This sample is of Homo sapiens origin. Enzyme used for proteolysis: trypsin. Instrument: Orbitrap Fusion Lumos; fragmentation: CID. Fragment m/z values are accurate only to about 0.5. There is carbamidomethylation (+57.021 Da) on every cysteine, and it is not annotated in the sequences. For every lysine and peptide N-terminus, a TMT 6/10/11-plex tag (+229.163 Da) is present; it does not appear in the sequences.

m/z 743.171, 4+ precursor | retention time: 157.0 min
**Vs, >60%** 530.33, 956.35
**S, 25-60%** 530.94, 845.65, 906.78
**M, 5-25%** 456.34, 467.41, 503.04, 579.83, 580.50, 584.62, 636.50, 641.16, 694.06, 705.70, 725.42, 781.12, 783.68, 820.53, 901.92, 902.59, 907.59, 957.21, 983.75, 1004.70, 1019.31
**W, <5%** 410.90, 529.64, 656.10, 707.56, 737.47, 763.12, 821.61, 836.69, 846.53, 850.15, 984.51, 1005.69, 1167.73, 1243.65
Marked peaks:
530.33,y7(2+)
579.83,y8(2+)
636.50,y9(2+)
694.06,y10(2+)
737.47,y11(2+)
781.12,y12(2+)
845.65,y13(2+)
901.92,y14(2+)
983.75,y15(2+)
656.10,y15(3+)
1019.31,y16(2+)
456.34,b2
707.56,b5
820.53,b6
467.41,b7(2+)
503.04,b8(2+)
1167.73,b9
584.62,b9(2+)
641.16,b10(2+)
705.70,b11(2+)
850.15,b14(2+)
906.78,b15(2+)
956.35,b16(2+)
783.68,b13-H2O(2+)
821.61,b6 isotope
Sequence: ILPPGLLAYLESSDLVPEKDADR - 0.99
Modifications: only the fixed ones
Calculated monoisotopic mass: 2968.6527 Da
Matched intensity: 79%
Bonds covered: 13 of 22
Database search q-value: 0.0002
Protein: DnaJ homolog subfamily C member 13 (DNAJC13, O75165)
Protein positions: 655-677
Taxon: Homo sapiens
Stretches of unproven order: I1-L2, P3-G5, P17-R23